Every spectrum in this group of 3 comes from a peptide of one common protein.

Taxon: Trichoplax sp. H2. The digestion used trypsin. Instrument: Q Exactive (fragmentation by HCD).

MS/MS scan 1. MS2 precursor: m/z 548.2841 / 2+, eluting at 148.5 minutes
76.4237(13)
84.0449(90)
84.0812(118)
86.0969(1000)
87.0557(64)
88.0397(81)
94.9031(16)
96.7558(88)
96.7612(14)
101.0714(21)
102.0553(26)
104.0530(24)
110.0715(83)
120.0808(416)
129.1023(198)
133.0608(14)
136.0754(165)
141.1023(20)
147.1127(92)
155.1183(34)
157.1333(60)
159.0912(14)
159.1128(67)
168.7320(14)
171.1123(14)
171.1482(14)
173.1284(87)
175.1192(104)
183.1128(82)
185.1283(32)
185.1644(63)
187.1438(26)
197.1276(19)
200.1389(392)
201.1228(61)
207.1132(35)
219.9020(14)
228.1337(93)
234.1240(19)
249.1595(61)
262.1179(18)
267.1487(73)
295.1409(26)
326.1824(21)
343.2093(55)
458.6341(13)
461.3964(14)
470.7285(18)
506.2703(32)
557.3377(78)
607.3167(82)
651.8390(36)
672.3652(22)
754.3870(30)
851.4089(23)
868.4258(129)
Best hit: NINFTYPAR (prob. 99%)
Explained peaks:
m/z 86.0969: immonium L/I
m/z 87.0557: a_1
m/z 120.0808: immonium F
m/z 136.0754: immonium Y
m/z 175.1192: y_1
m/z 200.1389: a_2
m/z 228.1337: b_2
m/z 234.1240: int(NF-CO)
m/z 262.1179: int(NF)
m/z 326.1824: y_3-NH3
m/z 343.2093: y_3
m/z 506.2703: y_4
m/z 607.3167: y_5
m/z 754.3870: y_6
m/z 851.4089: y_7-NH3
m/z 868.4258: y_7

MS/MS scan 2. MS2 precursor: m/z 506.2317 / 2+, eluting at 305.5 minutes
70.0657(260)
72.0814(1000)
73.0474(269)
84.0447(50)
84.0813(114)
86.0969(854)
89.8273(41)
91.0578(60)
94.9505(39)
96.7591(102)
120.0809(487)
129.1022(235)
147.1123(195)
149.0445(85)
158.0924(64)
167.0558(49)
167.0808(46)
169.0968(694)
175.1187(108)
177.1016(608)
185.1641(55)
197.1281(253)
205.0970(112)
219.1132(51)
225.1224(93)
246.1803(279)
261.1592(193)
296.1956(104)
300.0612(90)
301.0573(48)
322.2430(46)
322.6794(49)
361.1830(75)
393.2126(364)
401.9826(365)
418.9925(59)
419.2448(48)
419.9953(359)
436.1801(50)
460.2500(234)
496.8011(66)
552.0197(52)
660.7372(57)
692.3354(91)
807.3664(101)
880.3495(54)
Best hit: GFDTMVGER (prob. 99%)
Explained peaks:
m/z 72.0814: immonium V
m/z 84.0447: immonium E-H2O
m/z 120.0809: immonium F
m/z 158.0924: y_1-NH3
m/z 175.1187: y_1
m/z 177.1016: a_2
m/z 205.0970: b_2
m/z 361.1830: y_3
m/z 460.2500: y_4
m/z 692.3354: y_6
m/z 807.3664: y_7

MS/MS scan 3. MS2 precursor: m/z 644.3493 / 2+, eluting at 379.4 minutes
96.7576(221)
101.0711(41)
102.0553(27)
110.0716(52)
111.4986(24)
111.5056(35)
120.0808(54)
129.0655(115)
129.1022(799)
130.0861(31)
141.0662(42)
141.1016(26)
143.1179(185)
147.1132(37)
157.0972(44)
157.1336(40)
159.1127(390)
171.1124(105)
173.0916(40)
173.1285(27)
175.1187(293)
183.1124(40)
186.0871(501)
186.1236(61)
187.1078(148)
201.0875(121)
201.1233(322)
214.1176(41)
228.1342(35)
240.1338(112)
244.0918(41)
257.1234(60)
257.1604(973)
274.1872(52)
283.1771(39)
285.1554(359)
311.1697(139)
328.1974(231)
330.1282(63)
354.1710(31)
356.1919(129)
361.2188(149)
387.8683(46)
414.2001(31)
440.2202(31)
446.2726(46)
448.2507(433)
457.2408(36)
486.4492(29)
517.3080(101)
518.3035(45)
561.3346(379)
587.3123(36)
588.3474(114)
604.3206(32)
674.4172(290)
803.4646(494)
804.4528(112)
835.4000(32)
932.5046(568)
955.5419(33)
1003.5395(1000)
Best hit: AGGVAEEILSSVR (prob. 99%)
Explained peaks:
m/z 101.0711: a_2
m/z 102.0553: immonium E
m/z 129.0655: b_2
m/z 129.1022: int(GV-CO)
m/z 143.1179: int(VA-CO)
m/z 157.0972: int(GV)
m/z 159.1127: int(SV-CO)
m/z 171.1124: int(VA)
m/z 173.0916: int(AE-CO)
m/z 173.1285: int(LS-CO)
m/z 175.1187: y_1
m/z 183.1124: int(LS-H2O)
m/z 186.0871: b_3
m/z 187.1078: int(SV)
m/z 201.0875: int(AE)
m/z 201.1233: int(LS)
m/z 214.1176: int(GGV)
m/z 228.1342: int(GVA)
m/z 257.1604: y_2-NH3
m/z 274.1872: y_2
m/z 285.1554: b_4
m/z 328.1974: a_5
m/z 330.1282: int(AEE)
m/z 356.1919: b_5
m/z 361.2188: y_3
m/z 448.2507: y_4
m/z 561.3346: y_5
m/z 674.4172: y_6
m/z 803.4646: y_7
m/z 932.5046: y_8
m/z 1003.5395: y_9

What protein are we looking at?
Uncharacterized protein (TRIADDRAFT_54423, B3RRZ8, Trichoplax adhaerens).

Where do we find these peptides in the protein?
AGGVAEEILSSVR (217-229), NINFTYPAR (363-371), GFDTMVGER (486-494).

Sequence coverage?
That is 31 of 1253 residues, so 2%.